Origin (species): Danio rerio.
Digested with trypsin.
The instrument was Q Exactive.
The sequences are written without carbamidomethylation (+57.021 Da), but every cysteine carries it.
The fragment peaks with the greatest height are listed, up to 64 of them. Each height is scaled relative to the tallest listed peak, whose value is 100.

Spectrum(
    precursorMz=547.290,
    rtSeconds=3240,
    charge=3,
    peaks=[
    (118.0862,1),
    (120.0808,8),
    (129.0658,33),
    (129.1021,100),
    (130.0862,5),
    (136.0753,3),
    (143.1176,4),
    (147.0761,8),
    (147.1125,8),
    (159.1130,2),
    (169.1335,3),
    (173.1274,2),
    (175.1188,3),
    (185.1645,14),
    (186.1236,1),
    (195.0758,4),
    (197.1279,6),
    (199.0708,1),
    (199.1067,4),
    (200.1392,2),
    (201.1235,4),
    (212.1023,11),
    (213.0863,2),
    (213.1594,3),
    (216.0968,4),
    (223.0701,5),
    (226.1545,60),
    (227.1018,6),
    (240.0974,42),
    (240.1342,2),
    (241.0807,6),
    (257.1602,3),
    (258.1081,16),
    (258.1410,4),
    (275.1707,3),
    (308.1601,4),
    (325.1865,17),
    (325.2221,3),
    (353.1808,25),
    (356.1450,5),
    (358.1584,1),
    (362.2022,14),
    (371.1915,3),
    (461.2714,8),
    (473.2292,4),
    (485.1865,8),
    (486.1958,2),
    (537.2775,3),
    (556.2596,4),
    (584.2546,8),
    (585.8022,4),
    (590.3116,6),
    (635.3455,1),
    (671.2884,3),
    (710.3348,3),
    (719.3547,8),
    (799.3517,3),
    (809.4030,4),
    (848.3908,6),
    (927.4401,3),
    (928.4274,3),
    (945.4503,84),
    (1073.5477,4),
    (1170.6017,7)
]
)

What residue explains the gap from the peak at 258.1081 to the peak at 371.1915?
Gap of 113.0834 observed, consistent with residue mass 113.0841 for leucine or isoleucine (L/I).

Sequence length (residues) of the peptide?
The peptide has 14 residues.

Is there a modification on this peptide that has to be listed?
No, nothing to report.

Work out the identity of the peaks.
147.11 [y(1) +K], 275.17 [y(2) +Q], 362.20 [y(3) +S], 461.27 [y(4) +V], 590.31 [y(5) +E], 719.35 [y(6) +E], 848.39 [y(7) +E], 945.45 [y(8) +P], 473.23 [y(8)²⁺], 1073.55 [y(9) +K], 537.28 [y(9)²⁺], 1170.60 [y(10) +P], 585.80 [y(10)²⁺], 258.11 [b(2) +EQ], 371.19 [b(3) +I], 129.10 [y(1)-H2O], 130.09 [y(1)-NH3], 257.16 [y(2)-H2O], 258.14 [y(2)-NH3], 927.44 [y(8)-H2O], 928.43 [y(8)-NH3], 240.10 [b(2)-H2O], 241.08 [b(2)-NH3], 353.18 [b(3)-H2O], 169.13 [int(VP-CO)], 185.16 [int(IV-CO)], 197.13 [int(VP)], 199.11 [int(PE-CO)], 213.16 [int(IV)], 216.10 [int(SQ)], 226.15 [int(PK)], 227.10 [int(PE)], 325.22 [int(VPK)], 356.15 [int(PEE)], 358.16 [int(EEV)], 485.19 [int(PEEE)], 584.25 [int(PEEEV)], 671.29 [int(PEEEVS)], 710.33 [int(PKPEEE)]

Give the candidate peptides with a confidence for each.
EQIVPKPEEEVSQK, almost certain, 99%

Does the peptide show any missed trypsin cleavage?
There are none.

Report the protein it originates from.
Large ribosomal subunit protein uL22 (rpl17, Q7T1K0), residues 154 to 167.